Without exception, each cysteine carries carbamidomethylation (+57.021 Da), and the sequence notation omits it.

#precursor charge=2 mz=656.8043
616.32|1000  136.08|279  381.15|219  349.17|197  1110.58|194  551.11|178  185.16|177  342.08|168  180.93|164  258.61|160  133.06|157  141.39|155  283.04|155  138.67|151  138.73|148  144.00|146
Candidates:
1. MSYDTVPMVNR | weak
Measured neutral mass: 1311.594 Da
What each peak is: [(616.32, "y5"), (136.08, "imm(Y)")]

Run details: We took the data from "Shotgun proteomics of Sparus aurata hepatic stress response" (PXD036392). The sample was sourced from Sparus aurata. Sample details: material: liver; trial: overcrowding; time: 54 days. The proteins underwent trypsin digestion. Acquisition instrument: Q Exactive.